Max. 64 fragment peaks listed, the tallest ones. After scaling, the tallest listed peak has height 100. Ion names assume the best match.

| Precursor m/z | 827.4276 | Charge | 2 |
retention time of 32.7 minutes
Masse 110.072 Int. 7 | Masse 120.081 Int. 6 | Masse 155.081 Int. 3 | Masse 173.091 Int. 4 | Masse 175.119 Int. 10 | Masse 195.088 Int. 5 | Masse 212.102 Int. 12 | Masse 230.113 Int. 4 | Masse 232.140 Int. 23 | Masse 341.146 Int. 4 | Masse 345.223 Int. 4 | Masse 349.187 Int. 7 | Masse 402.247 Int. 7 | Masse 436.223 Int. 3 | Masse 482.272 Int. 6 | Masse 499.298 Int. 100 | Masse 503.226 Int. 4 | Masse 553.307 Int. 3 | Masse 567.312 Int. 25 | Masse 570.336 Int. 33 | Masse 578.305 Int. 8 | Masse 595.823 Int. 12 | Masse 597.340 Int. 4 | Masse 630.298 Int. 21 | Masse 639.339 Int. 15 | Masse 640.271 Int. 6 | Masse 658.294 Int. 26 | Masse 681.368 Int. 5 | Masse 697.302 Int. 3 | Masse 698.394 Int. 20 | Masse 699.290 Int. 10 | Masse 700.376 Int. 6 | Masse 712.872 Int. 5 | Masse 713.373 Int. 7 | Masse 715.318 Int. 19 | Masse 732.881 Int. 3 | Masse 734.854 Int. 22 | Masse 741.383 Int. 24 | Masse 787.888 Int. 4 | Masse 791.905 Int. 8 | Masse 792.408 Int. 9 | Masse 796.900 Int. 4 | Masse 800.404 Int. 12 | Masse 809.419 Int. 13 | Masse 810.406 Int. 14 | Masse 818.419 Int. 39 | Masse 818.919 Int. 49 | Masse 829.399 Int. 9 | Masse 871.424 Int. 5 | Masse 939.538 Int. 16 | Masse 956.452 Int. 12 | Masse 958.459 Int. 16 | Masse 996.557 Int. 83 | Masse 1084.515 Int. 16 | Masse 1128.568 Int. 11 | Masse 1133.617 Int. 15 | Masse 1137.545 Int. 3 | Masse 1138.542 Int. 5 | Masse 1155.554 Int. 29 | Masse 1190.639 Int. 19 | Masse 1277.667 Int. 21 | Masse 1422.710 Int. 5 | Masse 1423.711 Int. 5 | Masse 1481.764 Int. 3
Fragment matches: 175.119: y1, 232.140: y2, 345.223: y3, 402.247: y4, 499.298: y5, 570.336: y6, 698.394: y7, 939.538: y9, 996.557: y10, 1133.617: y11, 567.312: y11²⁺, 1190.639: y12, 595.823: y12²⁺, 1277.667: y13, 639.339: y13²⁺, 712.872: y14²⁺, 1481.764: y15, 741.383: y15²⁺, 791.905: y16²⁺, 173.091: b2, 230.113: b3, 658.294: b7, 715.318: b8, 956.452: b10, 1084.515: b11, 1155.554: b12, 1422.710: b15, 482.272: y5-NH3, 553.307: y6-NH3, 681.368: y7-NH3, 809.419: y8-NH3, 155.081: b2-H2O, 212.102: b3-H2O, 503.226: b6-H2O, 697.302: b8-H2O, 1137.545: b12-H2O, 630.298: a7, 818.419: parent-H2O²⁺, 818.919: parent-NH3²⁺, 195.088: internal GH, 110.072: H immonium, 120.081: F immonium, 713.373: y14²⁺ isotope, 792.408: y16²⁺ isotope, 1138.542: b12-H2O isotope, 1423.711: b15 isotope
What it could be:
1. ATGFSGHGLQQAPGIGR - confident, 99%
Molecular formula: C71H112N24O22
Theoretical neutral mass: 1652.8383 Da
Mass error: +1.4 ppm
Intensity explained: 84%
Bond coverage: 15 of 16
Measured neutral mass: 1652.841 Da
Order taken from the database: L9-Q10

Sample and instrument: organism=Homo sapiens. How were the ions fragmented? By HCD.